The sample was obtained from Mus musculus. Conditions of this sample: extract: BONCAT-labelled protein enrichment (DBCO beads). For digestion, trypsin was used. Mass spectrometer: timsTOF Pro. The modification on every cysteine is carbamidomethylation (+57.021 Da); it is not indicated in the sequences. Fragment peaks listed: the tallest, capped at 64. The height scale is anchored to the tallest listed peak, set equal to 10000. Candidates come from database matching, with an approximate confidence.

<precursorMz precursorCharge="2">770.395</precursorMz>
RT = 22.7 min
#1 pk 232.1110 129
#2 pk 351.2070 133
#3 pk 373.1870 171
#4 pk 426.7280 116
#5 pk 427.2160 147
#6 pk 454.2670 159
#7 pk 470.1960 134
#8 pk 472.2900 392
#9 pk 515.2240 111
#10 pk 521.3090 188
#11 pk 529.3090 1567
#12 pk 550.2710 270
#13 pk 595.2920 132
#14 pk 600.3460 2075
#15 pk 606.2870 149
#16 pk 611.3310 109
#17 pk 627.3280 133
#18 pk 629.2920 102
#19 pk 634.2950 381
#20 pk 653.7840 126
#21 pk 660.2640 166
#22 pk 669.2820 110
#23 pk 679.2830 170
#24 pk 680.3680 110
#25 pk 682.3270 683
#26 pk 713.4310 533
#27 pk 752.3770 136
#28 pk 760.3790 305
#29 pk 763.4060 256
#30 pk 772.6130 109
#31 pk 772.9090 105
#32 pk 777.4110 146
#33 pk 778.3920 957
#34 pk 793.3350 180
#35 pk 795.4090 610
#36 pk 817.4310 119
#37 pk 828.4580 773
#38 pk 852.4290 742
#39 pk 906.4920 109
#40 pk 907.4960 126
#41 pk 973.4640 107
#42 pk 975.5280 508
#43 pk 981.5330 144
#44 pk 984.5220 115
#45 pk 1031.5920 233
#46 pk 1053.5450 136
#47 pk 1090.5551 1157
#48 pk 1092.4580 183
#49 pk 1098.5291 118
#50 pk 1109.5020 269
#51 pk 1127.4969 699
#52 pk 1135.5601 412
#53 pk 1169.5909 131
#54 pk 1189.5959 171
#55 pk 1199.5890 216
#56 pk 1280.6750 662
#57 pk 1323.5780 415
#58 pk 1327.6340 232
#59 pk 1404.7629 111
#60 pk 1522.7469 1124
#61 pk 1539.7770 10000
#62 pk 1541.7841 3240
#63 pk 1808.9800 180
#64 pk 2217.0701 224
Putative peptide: CVLNFKPCGLFGK
Assignment confidence: 90%
Formula: C70H110N18O17S2
Bonds covered: 7 of 12
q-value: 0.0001
Order taken from the database: C1-V2, P7-C8, G9-L10, F11-K13
Identified fragments: 1539.7770 p, 778.3920 y_7, 1280.6750 y_11, 634.2950 b_5, 521.3090 y_5, 1189.5959 b_10, 373.1870 b_3, 1053.5450 y_9, 351.2070 y_3, 595.2920 b_10^2, 232.1110 a_2, 907.4960 y_8 iso1, 906.4920 y_8